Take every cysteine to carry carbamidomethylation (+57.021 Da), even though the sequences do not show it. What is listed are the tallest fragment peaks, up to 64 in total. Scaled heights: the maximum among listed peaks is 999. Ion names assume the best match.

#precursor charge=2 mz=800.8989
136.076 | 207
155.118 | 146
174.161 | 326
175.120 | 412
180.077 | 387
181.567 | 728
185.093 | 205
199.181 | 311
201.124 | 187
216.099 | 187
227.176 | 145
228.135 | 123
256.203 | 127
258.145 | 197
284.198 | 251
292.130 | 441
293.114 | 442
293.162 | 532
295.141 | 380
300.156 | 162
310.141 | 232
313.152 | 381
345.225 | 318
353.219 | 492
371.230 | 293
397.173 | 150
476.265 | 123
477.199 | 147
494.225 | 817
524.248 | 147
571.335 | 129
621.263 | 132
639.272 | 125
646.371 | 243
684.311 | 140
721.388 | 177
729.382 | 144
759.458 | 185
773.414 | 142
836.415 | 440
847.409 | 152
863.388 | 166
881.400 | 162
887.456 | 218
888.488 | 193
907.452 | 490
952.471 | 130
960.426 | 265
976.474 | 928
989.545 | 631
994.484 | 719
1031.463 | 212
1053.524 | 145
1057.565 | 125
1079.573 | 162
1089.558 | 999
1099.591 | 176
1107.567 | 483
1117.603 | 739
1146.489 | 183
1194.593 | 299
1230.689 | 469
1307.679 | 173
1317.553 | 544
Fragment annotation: 136.076 imm Y | 199.181 a2 | 227.176 b2 | 292.130 y2-H2O | 293.114 y2-NH3 | 295.141 internal PSQ-H2O | 310.141 y2 | 313.152 internal PSQ | 397.173 y3 | 477.199 y4-NH3 | 494.225 y4 | 721.388 b6 | 836.415 b7 | 907.452 b8 | 976.474 b9-H2O | 994.484 b9 | 1079.573 a10 | 1089.558 b10-H2O | 1107.567 b10
Peptide: IIEIDHDASLPSQY, 99%
Elemental formula: C71H109N17O25
Monoisotopic mass: 1599.7781 Da
Precursor mass error: +3.2 ppm
Share of listed intensity explained: 41%
Bond coverage: 8 of 13
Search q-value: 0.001
Protein: Clathrin heavy chain (CHC1, P22137)
Measured neutral mass: 1599.783 Da
Order not fixed by the main ion series: E3-H6, Q13-Y14

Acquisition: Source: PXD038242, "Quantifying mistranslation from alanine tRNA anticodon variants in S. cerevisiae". The sample comes from Saccharomyces cerevisiae. Conditions of this sample: material: cells; medium: medium lacking leucine and uracil. The sample was digested using trypsin. The measurements used Orbitrap Eclipse as the mass spectrometer and HCD for fragmentation.